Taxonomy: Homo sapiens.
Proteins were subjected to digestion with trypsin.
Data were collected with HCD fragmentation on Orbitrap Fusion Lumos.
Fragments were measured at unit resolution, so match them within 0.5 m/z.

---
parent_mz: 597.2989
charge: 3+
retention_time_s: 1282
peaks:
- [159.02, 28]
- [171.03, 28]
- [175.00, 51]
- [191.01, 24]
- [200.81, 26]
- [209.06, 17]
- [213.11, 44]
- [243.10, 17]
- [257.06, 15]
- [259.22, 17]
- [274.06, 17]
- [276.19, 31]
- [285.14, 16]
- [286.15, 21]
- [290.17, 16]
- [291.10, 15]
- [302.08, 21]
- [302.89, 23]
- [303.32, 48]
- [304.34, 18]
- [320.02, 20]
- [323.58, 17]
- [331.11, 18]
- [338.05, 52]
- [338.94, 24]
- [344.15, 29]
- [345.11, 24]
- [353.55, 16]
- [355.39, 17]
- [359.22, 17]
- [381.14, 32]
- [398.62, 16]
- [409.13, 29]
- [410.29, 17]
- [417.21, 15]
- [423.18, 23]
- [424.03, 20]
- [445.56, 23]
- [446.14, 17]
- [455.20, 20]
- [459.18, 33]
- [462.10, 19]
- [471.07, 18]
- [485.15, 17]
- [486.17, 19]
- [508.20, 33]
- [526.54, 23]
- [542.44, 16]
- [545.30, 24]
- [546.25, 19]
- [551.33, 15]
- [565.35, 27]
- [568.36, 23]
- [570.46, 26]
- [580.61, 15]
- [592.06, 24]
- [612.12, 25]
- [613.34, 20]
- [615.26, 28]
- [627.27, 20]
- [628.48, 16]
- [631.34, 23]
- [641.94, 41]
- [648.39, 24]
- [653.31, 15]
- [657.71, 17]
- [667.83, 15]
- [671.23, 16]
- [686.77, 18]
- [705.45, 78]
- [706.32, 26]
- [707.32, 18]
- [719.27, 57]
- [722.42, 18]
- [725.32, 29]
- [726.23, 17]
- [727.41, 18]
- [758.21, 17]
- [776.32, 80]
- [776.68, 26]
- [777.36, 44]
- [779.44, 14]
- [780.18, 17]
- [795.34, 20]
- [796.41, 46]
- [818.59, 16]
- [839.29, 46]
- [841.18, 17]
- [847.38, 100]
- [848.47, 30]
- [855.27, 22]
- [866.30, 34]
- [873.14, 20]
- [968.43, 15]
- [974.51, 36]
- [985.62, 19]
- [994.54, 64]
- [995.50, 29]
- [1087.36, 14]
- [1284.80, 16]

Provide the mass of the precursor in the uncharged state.
Subtract 1.00728 from the m/z and multiply the result by 3: 1788.875 Da.

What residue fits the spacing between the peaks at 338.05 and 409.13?
Gap 71.08: alanine (A), residue mass 71.04.

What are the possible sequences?
1. LSHAVGC[+57.0215]AFAAC[+57.0215]LERK 99%

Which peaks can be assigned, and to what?
847.38 y7
776.32 y6
705.45 y5
994.54 y8
338.05 b3
303.32 y2
796.41 b8
839.29 y15²⁺
641.94 y11²⁺
508.20 b5 or b10²⁺
848.47 y7 iso1
409.13 b4
725.32 b7
995.50 y8 iso1
565.35 b6
706.32 y5 iso1
545.30 y4
286.15 y2-NH3
795.34 y14²⁺
726.23 b7 iso1
398.62 b8²⁺
285.14 y2-H2O